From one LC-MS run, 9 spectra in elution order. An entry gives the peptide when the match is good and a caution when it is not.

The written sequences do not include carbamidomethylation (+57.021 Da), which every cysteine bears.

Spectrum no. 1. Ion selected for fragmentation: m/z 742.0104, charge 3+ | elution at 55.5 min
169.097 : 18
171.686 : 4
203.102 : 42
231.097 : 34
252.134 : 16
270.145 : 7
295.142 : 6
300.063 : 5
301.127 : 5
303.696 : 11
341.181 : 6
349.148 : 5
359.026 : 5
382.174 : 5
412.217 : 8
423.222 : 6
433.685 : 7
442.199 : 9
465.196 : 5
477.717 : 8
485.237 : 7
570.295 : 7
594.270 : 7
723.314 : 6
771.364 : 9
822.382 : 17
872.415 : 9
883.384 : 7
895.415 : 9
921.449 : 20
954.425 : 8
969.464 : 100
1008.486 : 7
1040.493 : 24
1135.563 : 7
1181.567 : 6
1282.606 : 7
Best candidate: TEPATAAENNNAAPTNSFFEK (90%)
Chemical formula: C95H142N26O36; Error: +0.6 ppm; Protein match: Glucan-binding protein A (gbpA, A0A060N4E7); Position in protein: 146-166; Precursor neutral mass: 2223.009 Da; Order not shown by the fragments: T1-E2, P3-E8, N9-A12, T15-S17, F19-K21
Assignments: y(3) (423.22); y(4) (570.30); y(7) (872.42); y(8) (969.46); y(8)^2 (485.24); y(9) (1040.49); b(2) (231.10); b(8) (771.36); a(2) (203.10); int(PA) (169.10); int(PAT-H2O) (252.13); int(PAT) (270.15); int(FF) (295.14); int(PATA) (341.18); int(NSF) (349.15); int(SFF) (382.17); int(PATAA) (412.22)
Another precursor seems to contribute: TTFDVVVEGSSDTK (2+), giving b(4) (465.20); y(6) (594.27); y(7) (723.31); y(8) (822.38); y(9) (921.45); y(12) (1282.61)

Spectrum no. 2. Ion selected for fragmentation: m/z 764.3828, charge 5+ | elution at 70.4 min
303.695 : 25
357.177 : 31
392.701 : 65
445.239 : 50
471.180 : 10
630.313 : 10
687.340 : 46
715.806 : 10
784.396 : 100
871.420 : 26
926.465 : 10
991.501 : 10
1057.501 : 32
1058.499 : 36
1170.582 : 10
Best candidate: QTGNSPVHKGVYLNEDGSVNLSKVEFFSPGANPSNK (60%)
Precursor neutral mass: 3816.878 Da
Assignments: y(4) (445.24); y(6) (630.31); y(7) (687.34); y(8) (784.40); y(8)^2 (392.70); y(9) (871.42); b(5)-NH3 (471.18); int(LNE) (357.18)

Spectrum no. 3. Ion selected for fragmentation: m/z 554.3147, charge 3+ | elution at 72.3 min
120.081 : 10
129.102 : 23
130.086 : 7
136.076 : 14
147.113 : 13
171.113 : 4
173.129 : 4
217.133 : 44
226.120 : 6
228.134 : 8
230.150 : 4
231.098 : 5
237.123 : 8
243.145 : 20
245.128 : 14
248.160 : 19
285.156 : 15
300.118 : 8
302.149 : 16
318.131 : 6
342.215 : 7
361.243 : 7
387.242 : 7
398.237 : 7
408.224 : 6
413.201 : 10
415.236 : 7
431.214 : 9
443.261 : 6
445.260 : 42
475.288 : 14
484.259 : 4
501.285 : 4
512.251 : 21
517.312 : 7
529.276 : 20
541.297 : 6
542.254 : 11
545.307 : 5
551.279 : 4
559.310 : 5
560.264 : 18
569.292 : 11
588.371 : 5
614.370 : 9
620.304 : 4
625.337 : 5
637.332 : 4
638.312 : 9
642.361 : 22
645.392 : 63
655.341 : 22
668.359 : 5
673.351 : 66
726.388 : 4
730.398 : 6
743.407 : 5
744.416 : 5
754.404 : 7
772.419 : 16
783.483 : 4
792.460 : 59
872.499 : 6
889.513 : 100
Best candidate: NKTESLVPFGLNITK (99%)
Chemical formula: C75H125N19O23; Error: +1.6 ppm; Protein match: Glycerol-3-phosphate acyltransferase (plsY, P59255); Position in protein: 194-208; Precursor neutral mass: 1659.922 Da; Order not shown by the fragments: N1-K2, T3-E4
Assignments: y(1) (147.11); y(2) (248.16); y(3) (361.24); y(4) (475.29); y(5) (588.37); y(6) (645.39); y(7) (792.46); y(8) (889.51); y(8)^2 (445.26); b(2) (243.15); b(4)^2 (237.12); b(5) (560.26); b(6) (673.35); b(7) (772.42); y(1)-H2O (129.10); y(1)-NH3 (130.09); y(2)-H2O (230.15); b(2)-NH3 (226.12); b(5)-H2O (542.25); b(6)-H2O (655.34); b(7)-H2O (754.40); int(GL) (171.11); int(PF-CO) (217.13); int(LN) (228.13); int(TE) (231.10); int(PF) (245.13); int(GLN) (285.16); int(TES-H2O) (300.12); int(PFG) (302.15); int(TES) (318.13); int(GLNI) (398.24); int(PFGL) (415.24); int(TESL) (431.21); int(PFGLN) (529.28); int(PFGLNI) (642.36); imm. F (120.08)

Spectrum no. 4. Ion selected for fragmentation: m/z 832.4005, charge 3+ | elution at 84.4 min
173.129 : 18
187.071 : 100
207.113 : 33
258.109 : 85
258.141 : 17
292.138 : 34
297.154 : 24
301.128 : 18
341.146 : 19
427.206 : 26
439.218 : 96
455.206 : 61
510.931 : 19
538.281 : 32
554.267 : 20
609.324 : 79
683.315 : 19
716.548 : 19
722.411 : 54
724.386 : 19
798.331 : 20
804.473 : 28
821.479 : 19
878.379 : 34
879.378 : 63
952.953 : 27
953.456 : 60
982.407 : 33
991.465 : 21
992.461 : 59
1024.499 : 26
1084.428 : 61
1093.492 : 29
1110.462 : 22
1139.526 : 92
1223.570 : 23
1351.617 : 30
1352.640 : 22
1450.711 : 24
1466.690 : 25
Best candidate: ADAYGIPGHYVEDGNDVIAVYEK (90%)
Chemical formula: C112H163N27O38; Error: +5.8 ppm; Protein match: Thiamine pyrophosphate-dependent dehydrogenase E1 component subunit alpha (IGS65_008290, A0AAX1K1M4); Position in protein: 205-227; Precursor neutral mass: 2494.180 Da; Order not shown by the fragments: A1-D2, Y4-I6, P7-Y10, E12-D16, Y21-K23
Assignments: y(3) (439.22); y(4) (538.28); y(5) (609.32); y(6) (722.41); y(7) (821.48); y(12) (1351.62); y(13) (1450.71); y(17)^2 (952.95); b(2) (187.07); b(3) (258.11); y(2)-H2O (258.14); b(17)-H2O^2 (878.38); int(PGH) (292.14); int(PGHY) (455.21); int(PGHYVE) (683.32); y(17)^2+i (953.46)

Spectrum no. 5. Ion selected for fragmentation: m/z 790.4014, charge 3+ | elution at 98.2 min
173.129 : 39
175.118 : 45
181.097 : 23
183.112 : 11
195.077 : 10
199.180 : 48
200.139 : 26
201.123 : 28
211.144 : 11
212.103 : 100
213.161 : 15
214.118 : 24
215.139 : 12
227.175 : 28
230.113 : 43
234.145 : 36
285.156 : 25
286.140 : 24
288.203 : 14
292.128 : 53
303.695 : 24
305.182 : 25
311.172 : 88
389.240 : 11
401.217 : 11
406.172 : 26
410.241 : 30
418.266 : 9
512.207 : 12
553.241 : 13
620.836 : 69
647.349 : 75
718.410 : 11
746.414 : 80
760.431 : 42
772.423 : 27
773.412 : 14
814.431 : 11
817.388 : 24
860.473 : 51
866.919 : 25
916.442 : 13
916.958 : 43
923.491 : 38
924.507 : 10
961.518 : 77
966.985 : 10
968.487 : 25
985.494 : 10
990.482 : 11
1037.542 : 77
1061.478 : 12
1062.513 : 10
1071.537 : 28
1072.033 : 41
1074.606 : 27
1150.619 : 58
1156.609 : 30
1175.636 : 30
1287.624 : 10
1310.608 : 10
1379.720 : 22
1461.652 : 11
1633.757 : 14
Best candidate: YQNFLSQQGQTLTGAETLLEK (90%)
Chemical formula: C104H165N27O36; Error: -3.7 ppm; Protein match: YjjG family noncanonical pyrimidine nucleotidase (IGS65_002100, A0AAX1K3D2); Position in protein: 90-110; Precursor neutral mass: 2368.182 Da; Order not shown by the fragments: Y1-Q2, L5-T11, G14-L18, L19-K21
Assignments: y(3) (389.24); y(8) (860.47); y(9) (961.52); y(10) (1074.61); b(2) (292.13); b(3) (406.17); b(4) (553.24)

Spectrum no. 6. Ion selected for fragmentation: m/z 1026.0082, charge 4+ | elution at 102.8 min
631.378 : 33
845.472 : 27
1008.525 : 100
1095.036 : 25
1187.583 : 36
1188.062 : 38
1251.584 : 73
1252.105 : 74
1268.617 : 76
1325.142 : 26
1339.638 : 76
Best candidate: AMAELNHPNIVAIRDIGEEDGQQFLAMEYVDGADLKK (90%)
Chemical formula: C178H282N48O59S2; Error: +1.3 ppm; Protein match: Serine/threonine-protein kinase StkP (pknB, A0AAX1K050); Position in protein: 64-100; Precursor neutral mass: 4100.004 Da; Order not shown by the fragments: A1-D20, G21-Q22, Q23-F24, M27-E28, V30-D31, G32-K37
Assignments: y(6) (631.38); y(8) (845.47); y(9) (1008.53); y(11) (1268.62); y(12) (1339.64); b(20)^2 (1095.04); b(22)^2 (1187.58); b(24)^2 (1325.14)

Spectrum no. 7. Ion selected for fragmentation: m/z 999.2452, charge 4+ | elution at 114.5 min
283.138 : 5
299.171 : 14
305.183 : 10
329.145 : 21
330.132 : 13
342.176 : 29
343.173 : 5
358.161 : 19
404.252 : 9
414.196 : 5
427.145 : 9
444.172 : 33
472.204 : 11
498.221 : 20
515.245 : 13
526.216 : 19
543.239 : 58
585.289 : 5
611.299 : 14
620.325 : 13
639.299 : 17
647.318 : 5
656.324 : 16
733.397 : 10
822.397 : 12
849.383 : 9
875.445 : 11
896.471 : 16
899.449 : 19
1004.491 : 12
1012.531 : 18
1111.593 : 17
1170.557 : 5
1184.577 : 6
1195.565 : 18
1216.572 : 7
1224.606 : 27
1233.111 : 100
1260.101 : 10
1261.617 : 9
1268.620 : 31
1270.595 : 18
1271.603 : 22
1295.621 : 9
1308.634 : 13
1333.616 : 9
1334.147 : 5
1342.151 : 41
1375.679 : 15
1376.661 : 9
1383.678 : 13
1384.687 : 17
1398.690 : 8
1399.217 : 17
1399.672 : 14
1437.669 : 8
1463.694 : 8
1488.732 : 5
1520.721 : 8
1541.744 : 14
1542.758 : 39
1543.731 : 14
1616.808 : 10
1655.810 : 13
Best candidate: DVDNVLANLDEIFAPGQLNHSDQINEKENSQQITGK (90%)
Chemical formula: C169H269N49O63; Error: +4.1 ppm; Protein match: Endolytic murein transglycosylase (mltG, A0AAX1K374); Position in protein: 82-117; Precursor neutral mass: 3992.952 Da; Order not shown by the fragments: D1-D3, A7-L9, D10-E11, G16-D22, Q23-I24, E26-K27, N29-I33, T34-K36
Assignments: y(3) (305.18); y(8) (875.45); y(9) (1004.49); y(11) (1261.62); y(12) (1375.68); y(14) (1616.81); y(21)^2 (1184.58); y(22)^2 (1233.11); y(22)^3 (822.40); y(23)^2 (1268.62); y(24)^2 (1342.15); y(25)^2 (1398.69); y(27)^2 (1520.72); b(3) (330.13); b(4) (444.17); b(5) (543.24); b(6) (656.32); y(22)-NH3^2 (1224.61); y(23)-NH3^2 (1260.10); b(4)-NH3 (427.15); b(5)-NH3 (526.22); b(6)-NH3 (639.30); a(5) (515.25); int(PGQ) (283.14); int(LAN) (299.17); int(VDN) (329.15); int(LDE) (358.16); int(ANLD) (414.20); int(NLDE) (472.20)
Another precursor seems to contribute: KDIENEVAIVISGANISGIGKDDGVDSNGNLYITDGSLK (4+), giving y(4) (404.25); y(6) (620.33); y(8) (896.47); b(8) (899.45); b(9) (1012.53); b(10) (1111.59)

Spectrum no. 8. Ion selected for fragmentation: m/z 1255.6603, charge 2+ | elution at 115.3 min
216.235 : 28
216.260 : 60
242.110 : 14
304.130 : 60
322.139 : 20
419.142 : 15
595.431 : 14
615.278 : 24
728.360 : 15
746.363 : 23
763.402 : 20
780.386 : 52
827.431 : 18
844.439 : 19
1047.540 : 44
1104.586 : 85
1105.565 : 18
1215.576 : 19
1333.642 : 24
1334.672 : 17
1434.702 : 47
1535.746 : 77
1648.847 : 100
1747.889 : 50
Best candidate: GTYITNLVLTTTQGPGIKVDANSF (90%)
Chemical formula: C112H180N28O37; Error: -0.1 ppm; Protein match: Large ribosomal subunit protein uL1 (rplA, Q8DSY0); Position in protein: 206-229; Precursor neutral mass: 2509.306 Da; Order not shown by the fragments: G1-Y3, I4-L7, T11-Q13, P15-I17, K18-F24
Assignments: y(7) (780.39); y(10) (1047.54); y(11) (1104.59); y(14) (1434.70); y(15) (1535.75); y(16) (1648.85); y(17) (1747.89); b(3) (322.14); b(7) (763.40); b(3)-H2O (304.13); b(7)-NH3 (746.36)

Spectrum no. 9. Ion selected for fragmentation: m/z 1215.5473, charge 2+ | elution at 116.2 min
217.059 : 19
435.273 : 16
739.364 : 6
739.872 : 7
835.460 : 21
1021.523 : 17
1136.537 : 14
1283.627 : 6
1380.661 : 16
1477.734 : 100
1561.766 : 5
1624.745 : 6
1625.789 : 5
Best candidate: VYGEDGGQM[Oxidation]PPFDADALTDFIR (90%)
Chemical formula: C107H156N26O37S; Error: -1.8 ppm; Protein match: Phosphoglucomutase (IGS65_002860, A0AAX1K4R5); Position in protein: 155-176; Precursor neutral mass: 2429.080 Da; Order not shown by the fragments: V1-Q8, A14-D15, A16-D19, F20-R22
Assignments: y(3) (435.27); y(7) (835.46); y(9) (1021.52); y(10) (1136.54); y(11) (1283.63); y(12) (1380.66); y(13) (1477.73); y(13)^2 (739.36); y(14) (1624.75); y(13)^2+i (739.87)

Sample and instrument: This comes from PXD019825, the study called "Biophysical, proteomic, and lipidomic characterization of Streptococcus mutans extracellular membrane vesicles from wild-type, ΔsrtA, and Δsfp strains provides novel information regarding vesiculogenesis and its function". The sample material stems from Streptococcus mutans serotype C. Recorded for this sample: material: cytoplasmic membrane; medium: Terleckyj defined medium; genotype: srtA deletion. The protein sample was treated with trypsin for digestion. Measurements were performed with Q Exactive HF as the instrument.